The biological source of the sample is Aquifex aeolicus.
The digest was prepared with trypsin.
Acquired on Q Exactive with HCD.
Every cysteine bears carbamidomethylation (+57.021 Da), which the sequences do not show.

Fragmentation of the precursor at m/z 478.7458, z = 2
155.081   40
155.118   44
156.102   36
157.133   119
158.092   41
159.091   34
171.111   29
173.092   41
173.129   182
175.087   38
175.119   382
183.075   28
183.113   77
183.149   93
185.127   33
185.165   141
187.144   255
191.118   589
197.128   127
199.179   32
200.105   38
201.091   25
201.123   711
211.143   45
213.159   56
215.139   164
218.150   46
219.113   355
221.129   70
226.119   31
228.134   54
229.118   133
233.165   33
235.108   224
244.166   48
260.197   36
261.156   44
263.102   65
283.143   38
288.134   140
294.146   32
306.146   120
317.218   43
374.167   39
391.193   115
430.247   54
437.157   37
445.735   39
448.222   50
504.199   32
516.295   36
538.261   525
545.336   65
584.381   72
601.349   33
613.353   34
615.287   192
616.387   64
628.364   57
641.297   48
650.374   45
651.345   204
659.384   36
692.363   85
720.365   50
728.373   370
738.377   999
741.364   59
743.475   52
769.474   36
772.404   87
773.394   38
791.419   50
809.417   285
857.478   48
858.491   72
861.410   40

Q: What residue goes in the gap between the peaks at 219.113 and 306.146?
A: That is a gap of 87.033, so it matches serine (S) (residue mass 87.032).

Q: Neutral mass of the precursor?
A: 955.477 Da [(m/z − 1.00728) × 2].

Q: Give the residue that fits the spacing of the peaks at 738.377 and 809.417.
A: Measured gap 71.040 versus residue mass 71.037: a match to alanine (A).

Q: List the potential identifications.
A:
  FASLFTDR (confidence 99%)

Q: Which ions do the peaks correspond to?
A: 738.377 -> y6, 201.123 -> internal SL, 191.118 -> a2, 538.261 -> y4, 175.119 -> y1, 219.113 -> b2, 809.417 -> y7, 651.345 -> y5, 173.129 -> internal SL-CO, 288.134 -> b3-H2O, 306.146 -> b3, 391.193 -> y3, 183.113 -> internal SL-H2O, 720.365 -> y6-H2O, 158.092 -> y1-NH3, 374.167 -> y3-NH3

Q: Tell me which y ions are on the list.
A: y1, y3, y4, y5, y6 and y7.